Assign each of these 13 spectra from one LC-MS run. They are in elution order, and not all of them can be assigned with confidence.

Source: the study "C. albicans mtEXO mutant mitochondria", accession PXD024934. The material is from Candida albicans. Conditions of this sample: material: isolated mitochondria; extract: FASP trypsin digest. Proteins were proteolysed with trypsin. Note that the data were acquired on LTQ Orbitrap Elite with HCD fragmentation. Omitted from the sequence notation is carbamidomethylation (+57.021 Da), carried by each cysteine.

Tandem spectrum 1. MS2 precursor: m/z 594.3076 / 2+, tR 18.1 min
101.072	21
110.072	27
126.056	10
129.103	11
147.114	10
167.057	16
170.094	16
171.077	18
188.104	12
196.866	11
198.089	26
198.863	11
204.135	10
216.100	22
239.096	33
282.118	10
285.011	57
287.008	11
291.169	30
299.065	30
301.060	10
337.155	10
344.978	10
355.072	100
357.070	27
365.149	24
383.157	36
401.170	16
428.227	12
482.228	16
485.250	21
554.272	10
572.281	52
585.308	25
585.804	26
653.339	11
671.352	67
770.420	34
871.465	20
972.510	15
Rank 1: QSTTVVSGHSGK
Match confidence: firm, 99%
Error: +5.4 ppm; Matched intensity: 48%; Backbone bonds with an ion: 10 of 11; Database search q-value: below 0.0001; Order not fixed by the main ion series: Q1-S2
What each peak is: 101.072 (a1), 110.072 (H immonium), 129.103 (y1-H2O), 147.114 (y1), 188.104 (a2), 198.089 (b2-H2O), 204.135 (y2), 216.100 (b2), 291.169 (y3), 401.170 (b4-NH3), 428.227 (y4), 485.250 (y5), 554.272 (y6-H2O), 572.281 (y6), 585.308 (p-H2O++), 653.339 (y7-H2O), 671.352 (y7), 770.420 (y8), 871.465 (y9), 972.510 (y10)

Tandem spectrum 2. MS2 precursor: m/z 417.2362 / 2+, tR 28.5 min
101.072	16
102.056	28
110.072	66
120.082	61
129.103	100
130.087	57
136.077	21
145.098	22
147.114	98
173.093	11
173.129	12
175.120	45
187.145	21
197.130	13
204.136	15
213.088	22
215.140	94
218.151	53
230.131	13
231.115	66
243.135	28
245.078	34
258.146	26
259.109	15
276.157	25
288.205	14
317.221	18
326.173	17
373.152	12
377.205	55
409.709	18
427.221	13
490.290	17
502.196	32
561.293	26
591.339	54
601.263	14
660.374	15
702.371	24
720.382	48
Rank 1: IETLTEK
Match confidence: good, 95%
Error: +4.4 ppm; Matched intensity: 50%; Backbone bonds with an ion: 6 of 6; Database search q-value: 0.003; Order not fixed by the main ion series: none
What each peak is: 102.056 (E immonium), 129.103 (y1-H2O), 130.087 (y1-NH3), 147.114 (y1), 215.140 (a2), 243.135 (b2), 258.146 (y2-H2O), 276.157 (y2), 326.173 (b3-H2O), 377.205 (y3), 490.290 (y4), 591.339 (y5), 702.371 (y6-H2O), 720.382 (y6)

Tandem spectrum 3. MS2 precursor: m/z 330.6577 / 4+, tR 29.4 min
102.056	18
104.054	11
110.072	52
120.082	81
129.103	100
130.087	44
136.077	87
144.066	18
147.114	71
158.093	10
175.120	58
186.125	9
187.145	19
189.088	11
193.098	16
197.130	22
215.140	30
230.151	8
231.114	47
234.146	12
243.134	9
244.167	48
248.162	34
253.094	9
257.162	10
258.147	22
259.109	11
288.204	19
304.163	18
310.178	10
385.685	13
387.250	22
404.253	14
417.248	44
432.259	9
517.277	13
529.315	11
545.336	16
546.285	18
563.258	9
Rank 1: DTLGYHDAHYK
Match confidence: good, 90%
Error: +5.7 ppm; Matched intensity: 36%; Backbone bonds with an ion: 3 of 10; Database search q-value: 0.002; Order not fixed by the main ion series: D1-Y5, H6-H9
What each peak is: 110.072 (H immonium), 129.103 (y1-H2O), 130.087 (y1-NH3), 136.077 (Y immonium), 147.114 (y1), 189.088 (a2), 310.178 (y2), 385.685 (y6++)

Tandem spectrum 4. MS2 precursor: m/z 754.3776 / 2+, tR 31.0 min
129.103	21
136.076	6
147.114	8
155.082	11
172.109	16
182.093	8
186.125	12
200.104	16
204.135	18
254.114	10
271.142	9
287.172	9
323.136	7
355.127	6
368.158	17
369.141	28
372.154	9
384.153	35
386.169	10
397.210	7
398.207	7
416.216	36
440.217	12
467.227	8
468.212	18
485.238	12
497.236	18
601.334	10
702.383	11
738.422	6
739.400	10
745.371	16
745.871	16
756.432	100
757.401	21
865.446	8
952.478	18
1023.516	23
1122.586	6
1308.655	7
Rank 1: QAADVASYTGKPDGK
Match confidence: firm, 99%
Error: +6.1 ppm; Matched intensity: 61%; Backbone bonds with an ion: 11 of 14; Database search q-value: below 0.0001; Order not fixed by the main ion series: Q1-A2, G10-K11, P12-D13
What each peak is: 129.103 (y1-H2O), 136.076 (Y immonium), 147.114 (y1), 172.109 (a2), 182.093 (b2-H2O), 186.125 (y2-H2O), 200.104 (b2), 204.135 (y2), 254.114 (b3-NH3), 271.142 (b3), 287.172 (int TGK), 368.158 (b4-H2O), 369.141 (b4-NH3), 386.169 (b4), 398.207 (y4-H2O), 416.216 (y4), 467.227 (b5-H2O), 468.212 (b5-NH3), 485.238 (b5), 601.334 (y6), 702.383 (y7), 745.371 (p-H2O++), 745.871 (p-NH3++), 865.446 (y8), 952.478 (y9), 1023.516 (y10), 1122.586 (y11), 1308.655 (y13)

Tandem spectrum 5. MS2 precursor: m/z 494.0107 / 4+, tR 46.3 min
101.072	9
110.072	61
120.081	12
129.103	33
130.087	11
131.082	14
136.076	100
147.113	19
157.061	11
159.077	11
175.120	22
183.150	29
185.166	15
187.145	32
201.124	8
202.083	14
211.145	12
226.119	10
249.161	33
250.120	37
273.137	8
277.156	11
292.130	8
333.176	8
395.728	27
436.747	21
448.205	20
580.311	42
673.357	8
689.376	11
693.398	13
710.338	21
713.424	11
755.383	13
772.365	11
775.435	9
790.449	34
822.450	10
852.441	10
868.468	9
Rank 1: IVEDATTNGLHPQEIAHK
Match confidence: tentative, 60%
What each peak is: 101.072 (Q immonium), 110.072 (H immonium), 129.103 (y1-H2O), 130.087 (y1-NH3), 147.113 (y1), 185.166 (a2), 580.311 (y5-NH3), 822.450 (y7)

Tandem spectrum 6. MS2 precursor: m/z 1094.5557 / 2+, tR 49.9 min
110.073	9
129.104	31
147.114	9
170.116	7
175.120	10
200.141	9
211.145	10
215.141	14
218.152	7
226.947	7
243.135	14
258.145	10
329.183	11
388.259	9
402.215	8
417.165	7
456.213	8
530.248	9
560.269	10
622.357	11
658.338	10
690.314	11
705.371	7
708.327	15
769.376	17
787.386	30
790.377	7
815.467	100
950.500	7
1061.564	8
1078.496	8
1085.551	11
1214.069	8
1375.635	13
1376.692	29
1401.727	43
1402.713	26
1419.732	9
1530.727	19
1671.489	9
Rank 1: LETDAKEPLIEDETKEEAK
Match confidence: good, 90%
Error: +8.0 ppm; Matched intensity: 43%; Backbone bonds with an ion: 8 of 18; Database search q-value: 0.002; Order not fixed by the main ion series: L1-E2, T3-A5, P8-I10, E11-E13, T14-E17
What each peak is: 129.104 (y1-H2O), 147.114 (y1), 200.141 (y2-H2O), 215.141 (a2), 218.152 (y2), 243.135 (b2), 329.183 (y3-H2O), 417.165 (int ETDA), 530.248 (b5), 658.338 (b6), 705.371 (y6), 769.376 (b7-H2O), 787.386 (b7), 1078.496 (y9), 1085.551 (p-H2O++), 1401.727 (y12), 1530.727 (y13)

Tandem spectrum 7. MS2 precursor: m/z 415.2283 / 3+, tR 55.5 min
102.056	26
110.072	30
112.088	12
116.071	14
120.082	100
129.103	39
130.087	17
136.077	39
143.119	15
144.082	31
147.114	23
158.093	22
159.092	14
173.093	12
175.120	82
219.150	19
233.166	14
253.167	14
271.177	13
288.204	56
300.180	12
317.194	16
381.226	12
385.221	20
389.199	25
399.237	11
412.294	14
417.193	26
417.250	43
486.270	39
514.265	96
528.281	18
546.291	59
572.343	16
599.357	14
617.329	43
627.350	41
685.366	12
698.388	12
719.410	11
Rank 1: IRDELAEELR
Match confidence: firm, 99%
Error: +5.0 ppm; Matched intensity: 55%; Backbone bonds with an ion: 7 of 9; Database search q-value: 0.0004; Order not fixed by the main ion series: I1-D3
What each peak is: 102.056 (E immonium), 112.088 (R-NH3 immonium), 158.093 (y1-NH3), 175.120 (y1), 253.167 (b2-NH3), 271.177 (y2-NH3), 288.204 (y2), 385.221 (b3), 399.237 (y3-H2O), 417.250 (y3), 486.270 (a4), 514.265 (b4), 528.281 (y4-H2O), 546.291 (y4), 599.357 (a5), 617.329 (y5), 627.350 (b5), 698.388 (b6)

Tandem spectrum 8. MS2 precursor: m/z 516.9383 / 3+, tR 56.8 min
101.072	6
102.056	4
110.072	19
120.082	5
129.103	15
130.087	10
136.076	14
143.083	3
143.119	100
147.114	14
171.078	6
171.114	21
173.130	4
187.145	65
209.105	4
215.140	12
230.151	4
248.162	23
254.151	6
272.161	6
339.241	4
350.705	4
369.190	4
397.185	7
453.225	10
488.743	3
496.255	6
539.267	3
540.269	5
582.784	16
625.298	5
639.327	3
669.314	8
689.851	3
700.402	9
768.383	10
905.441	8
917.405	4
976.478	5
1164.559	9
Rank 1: GITISTAHVEYETK
Match confidence: firm, 99%
Error: +6.4 ppm; Matched intensity: 87%; Backbone bonds with an ion: 11 of 13; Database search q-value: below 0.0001; Order not fixed by the main ion series: G1-I2, Y11-E12
What each peak is: 102.056 (E immonium), 110.072 (H immonium), 129.103 (y1-H2O), 130.087 (y1-NH3), 136.076 (Y immonium), 143.119 (a2), 147.114 (y1), 171.114 (b2), 187.145 (int IT-CO), 209.105 (int AH), 215.140 (int IT), 230.151 (y2-H2O), 248.162 (y2), 254.151 (b3-H2O), 272.161 (b3), 397.185 (int STAH), 453.225 (y7++), 488.743 (y8++), 539.267 (y9++), 540.269 (y4), 582.784 (y10++), 639.327 (y11++), 669.314 (y5), 689.851 (y12++), 768.383 (y6), 905.441 (y7), 976.478 (y8), 1164.559 (y10)

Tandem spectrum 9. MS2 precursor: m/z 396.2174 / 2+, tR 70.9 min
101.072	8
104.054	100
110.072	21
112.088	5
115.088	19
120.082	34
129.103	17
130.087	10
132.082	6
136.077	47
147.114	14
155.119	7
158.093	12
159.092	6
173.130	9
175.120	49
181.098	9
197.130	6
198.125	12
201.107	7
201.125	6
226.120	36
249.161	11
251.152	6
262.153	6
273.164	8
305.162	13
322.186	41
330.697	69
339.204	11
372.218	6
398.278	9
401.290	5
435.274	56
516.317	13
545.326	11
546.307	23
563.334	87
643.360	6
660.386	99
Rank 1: unassigned

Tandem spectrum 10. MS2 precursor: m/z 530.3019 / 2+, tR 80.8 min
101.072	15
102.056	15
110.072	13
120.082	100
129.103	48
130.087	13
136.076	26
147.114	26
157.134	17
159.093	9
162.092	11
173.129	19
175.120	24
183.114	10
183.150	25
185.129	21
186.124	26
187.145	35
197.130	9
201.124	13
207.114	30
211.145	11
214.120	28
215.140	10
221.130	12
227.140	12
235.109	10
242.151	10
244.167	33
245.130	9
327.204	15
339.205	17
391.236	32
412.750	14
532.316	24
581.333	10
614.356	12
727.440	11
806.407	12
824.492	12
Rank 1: none found

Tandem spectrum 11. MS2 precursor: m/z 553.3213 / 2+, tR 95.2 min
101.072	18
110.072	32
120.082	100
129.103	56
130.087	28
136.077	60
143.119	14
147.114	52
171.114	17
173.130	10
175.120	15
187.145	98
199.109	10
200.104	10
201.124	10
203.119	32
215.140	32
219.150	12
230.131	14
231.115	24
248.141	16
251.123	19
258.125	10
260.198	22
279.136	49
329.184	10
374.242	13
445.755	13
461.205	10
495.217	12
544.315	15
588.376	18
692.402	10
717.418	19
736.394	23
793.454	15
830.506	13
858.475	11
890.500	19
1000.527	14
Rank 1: QFLETLNLK
Match confidence: firm, 99%
Error: +9.2 ppm; Matched intensity: 40%; Backbone bonds with an ion: 6 of 8; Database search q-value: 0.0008; Order not fixed by the main ion series: Q1-F2, T5-L6
What each peak is: 101.072 (a1), 120.082 (F immonium), 129.103 (y1-H2O), 130.087 (y1-NH3), 147.114 (y1), 248.141 (a2), 258.125 (b2-H2O), 260.198 (y2), 329.184 (int TLN), 374.242 (y3), 544.315 (p-H2O++), 588.376 (y5), 717.418 (y6), 830.506 (y7)

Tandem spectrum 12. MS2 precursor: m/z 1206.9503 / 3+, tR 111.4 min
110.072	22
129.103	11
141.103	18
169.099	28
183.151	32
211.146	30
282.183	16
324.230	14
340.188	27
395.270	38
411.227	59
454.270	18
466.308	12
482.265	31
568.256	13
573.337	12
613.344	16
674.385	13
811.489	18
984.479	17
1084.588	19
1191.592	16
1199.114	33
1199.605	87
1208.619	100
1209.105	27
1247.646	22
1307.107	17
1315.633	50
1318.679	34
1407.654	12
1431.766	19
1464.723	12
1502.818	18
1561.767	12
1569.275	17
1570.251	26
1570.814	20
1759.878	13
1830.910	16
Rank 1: APLEAPILAIPGENNTHQQQQQQFQYTGQLQK
Match confidence: good, 90%
Error: +1.8 ppm; Matched intensity: 43%; Backbone bonds with an ion: 7 of 31; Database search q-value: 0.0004; Order not fixed by the main ion series: A1-P2, P6-I10, P11-Y26, G28-K32
What each peak is: 110.072 (H immonium), 129.103 (y1-H2O), 141.103 (a2), 169.099 (b2), 282.183 (b3), 324.230 (int PIL), 340.188 (int PLE), 395.270 (int APIL), 411.227 (b4), 454.270 (a5), 482.265 (b5), 573.337 (y5), 674.385 (y6), 1307.107 (y22-NH3++), 1315.633 (y22++), 1318.679 (b24-H2O++), 1464.723 (b26-NH3++), 1569.275 (y27++)

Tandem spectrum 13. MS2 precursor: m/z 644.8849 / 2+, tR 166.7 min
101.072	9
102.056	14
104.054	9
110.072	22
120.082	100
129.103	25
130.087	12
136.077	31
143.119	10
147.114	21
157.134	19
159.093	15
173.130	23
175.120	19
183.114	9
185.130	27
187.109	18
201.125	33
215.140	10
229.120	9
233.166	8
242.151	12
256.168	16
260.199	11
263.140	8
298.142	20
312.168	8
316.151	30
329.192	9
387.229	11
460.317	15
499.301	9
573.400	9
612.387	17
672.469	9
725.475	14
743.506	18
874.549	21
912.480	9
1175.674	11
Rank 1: ISDVMAVLSLLK
Match confidence: firm, 99%
Error: +6.2 ppm; Matched intensity: 39%; Backbone bonds with an ion: 10 of 11; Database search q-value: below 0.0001; Order not fixed by the main ion series: S9-L10
What each peak is: 104.054 (M immonium), 129.103 (y1-H2O), 130.087 (y1-NH3), 147.114 (y1), 173.130 (a2), 183.114 (b2-H2O), 201.125 (b2), 260.199 (y2), 298.142 (b3-H2O), 316.151 (b3), 460.317 (y4), 573.400 (y5), 672.469 (y6), 743.506 (y7), 874.549 (y8), 1175.674 (y11)